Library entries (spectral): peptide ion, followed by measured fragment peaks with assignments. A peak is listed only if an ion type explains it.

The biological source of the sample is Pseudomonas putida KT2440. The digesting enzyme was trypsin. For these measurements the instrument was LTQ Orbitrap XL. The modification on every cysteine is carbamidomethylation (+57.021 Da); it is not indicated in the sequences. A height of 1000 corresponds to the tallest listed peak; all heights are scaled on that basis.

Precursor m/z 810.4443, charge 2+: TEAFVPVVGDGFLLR
1. 120.081,71 [imm F]
2. 175.118,25 [y_1]
3. 197.128,42 [internal VP]
4. 203.103,25 [a_2]
5. 219.113,55 [internal AF]
6. 231.097,158 [b_2]
7. 302.134,329 [b_3]
8. 421.208,108 [a_4]
9. 431.188,10 [b_4-H2O]
10. 449.202,163 [b_4]
11. 530.261,38 [b_5-H2O]
12. 536.809,46 [y_10++]
13. 605.376,94 [y_5]
14. 777.420,92 [y_7]
15. 876.488,27 [y_8]
16. 1072.612,1000 [y_10]
17. 1171.686,67 [y_11]
Assignment confidence: 99%